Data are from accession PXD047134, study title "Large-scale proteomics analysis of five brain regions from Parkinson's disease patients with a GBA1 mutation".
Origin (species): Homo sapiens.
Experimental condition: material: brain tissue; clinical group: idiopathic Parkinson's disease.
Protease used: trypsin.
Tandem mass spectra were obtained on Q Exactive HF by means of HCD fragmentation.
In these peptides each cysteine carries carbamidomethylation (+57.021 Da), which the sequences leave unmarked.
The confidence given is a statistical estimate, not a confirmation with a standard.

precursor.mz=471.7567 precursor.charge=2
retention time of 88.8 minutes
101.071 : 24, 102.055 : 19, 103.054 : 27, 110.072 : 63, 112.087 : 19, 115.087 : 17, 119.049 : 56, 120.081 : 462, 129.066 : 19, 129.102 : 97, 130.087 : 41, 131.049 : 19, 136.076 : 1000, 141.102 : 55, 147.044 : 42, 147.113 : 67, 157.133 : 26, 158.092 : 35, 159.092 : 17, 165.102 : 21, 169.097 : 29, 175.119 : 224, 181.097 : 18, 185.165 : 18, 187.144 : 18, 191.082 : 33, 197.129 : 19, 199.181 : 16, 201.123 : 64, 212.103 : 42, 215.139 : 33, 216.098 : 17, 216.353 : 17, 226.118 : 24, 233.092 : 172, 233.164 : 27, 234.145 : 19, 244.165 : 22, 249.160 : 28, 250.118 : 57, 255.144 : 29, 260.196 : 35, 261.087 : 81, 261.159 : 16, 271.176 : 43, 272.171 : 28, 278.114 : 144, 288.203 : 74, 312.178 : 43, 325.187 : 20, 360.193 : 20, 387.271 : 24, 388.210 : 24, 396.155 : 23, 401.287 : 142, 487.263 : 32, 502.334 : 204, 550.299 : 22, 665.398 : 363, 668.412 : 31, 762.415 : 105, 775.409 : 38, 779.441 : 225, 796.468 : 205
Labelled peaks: Imm-R-NH3 at 112.087; Imm-Y at 136.076; y1-NH3+ at 158.092; y1+ at 175.119; int. TL-CO at 187.144; int. TL-H2O at 197.129; int. TL at 215.139; a2+ at 250.118; b2-NH3+ at 261.087; y2-NH3+ at 271.176; b2+ at 278.114; y2+ at 288.203; y3+ at 401.287; y4+ at 502.334; y5+ at 665.398; y6-NH3+ at 762.415; y6+ at 779.441
Match: YNYTLLR (99%)
Modified residues: none | Molecular formula: C44H67N11O12 | Precursor error: +1.9 ppm | Matched intensity: 56% | Protein match: UBX domain-containing protein 6 (UBXN6, Q9BZV1) | Residues: 334-340 | Neutral mass: 941.499 Da